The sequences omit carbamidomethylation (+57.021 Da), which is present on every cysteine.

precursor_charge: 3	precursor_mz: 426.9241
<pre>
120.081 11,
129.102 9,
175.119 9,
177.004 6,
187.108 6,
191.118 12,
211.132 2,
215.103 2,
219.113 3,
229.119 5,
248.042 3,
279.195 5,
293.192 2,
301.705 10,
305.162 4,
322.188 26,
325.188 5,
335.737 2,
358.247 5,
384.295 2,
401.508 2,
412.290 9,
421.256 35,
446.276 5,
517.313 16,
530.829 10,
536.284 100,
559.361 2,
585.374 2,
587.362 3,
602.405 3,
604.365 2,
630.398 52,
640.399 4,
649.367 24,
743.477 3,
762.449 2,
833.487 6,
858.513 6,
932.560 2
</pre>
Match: AFKVALLDVFR
Match confidence: very strong, 99%
Alternatives: none in contention
Chemical formula: C62H99N15O14
Backbone bonds with an ion: 10 of 10
From protein: DNA replication licensing factor MCM3 (MCM3, P25205)
Location: 746-756
Species: Homo sapiens
Precursor neutral mass: 1277.750 Da
Order taken from the database: none
Identified fragments: [(120.081, "imm. F"), (175.119, "y1"), (187.108, "internal DV-CO"), (191.118, "a2"), (211.132, "y3^2+"), (215.103, "internal DV"), (219.113, "b2"), (229.119, "internal LD"), (305.162, "y2-NH3"), (322.188, "y2"), (325.188, "y5^2+"), (412.290, "internal KVAL"), (421.256, "y3"), (446.276, "b4"), (517.313, "b5"), (530.829, "y9^2+"), (536.284, "y4"), (602.405, "a6"), (604.365, "y10^2+"), (630.398, "b6"), (649.367, "y5"), (743.477, "b7"), (762.449, "y6"), (833.487, "y7"), (858.513, "b8"), (932.560, "y8")]

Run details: Source organism: Homo sapiens. Proteolytic enzyme: trypsin. The method of fragmentation was HCD.